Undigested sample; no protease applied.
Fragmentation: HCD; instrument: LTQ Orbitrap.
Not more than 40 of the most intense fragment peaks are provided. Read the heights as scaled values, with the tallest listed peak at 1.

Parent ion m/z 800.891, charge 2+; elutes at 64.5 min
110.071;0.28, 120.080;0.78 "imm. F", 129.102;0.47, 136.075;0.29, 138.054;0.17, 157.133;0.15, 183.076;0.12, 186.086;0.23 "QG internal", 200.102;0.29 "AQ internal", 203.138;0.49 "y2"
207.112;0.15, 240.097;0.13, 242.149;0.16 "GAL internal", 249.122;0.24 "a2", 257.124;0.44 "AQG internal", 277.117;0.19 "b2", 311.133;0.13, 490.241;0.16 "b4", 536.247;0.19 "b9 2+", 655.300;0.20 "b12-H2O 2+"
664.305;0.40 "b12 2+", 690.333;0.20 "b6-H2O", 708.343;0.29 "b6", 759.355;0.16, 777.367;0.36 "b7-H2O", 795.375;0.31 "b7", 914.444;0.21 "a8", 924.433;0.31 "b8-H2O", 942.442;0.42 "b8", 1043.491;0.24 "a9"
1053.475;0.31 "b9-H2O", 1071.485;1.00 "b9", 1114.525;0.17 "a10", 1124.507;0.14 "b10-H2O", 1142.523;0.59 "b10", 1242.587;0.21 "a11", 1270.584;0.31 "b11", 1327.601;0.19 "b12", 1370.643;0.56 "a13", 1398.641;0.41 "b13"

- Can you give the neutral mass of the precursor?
  Applying (m/z − 1.00728) × 2 yields 1599.767 Da.

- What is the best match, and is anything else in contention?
  EFGRFASFEAQGALA (0.99)

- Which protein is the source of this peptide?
  HLA class II histocompatibility antigen, DR alpha chain (HLA-DRA, P01903), residues 72 to 86.

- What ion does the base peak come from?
  You are looking at b9 at m/z 1071.485, which corresponds to the first 9 residues (EFGRFASFE), charge 1+.

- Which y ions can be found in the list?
  y2.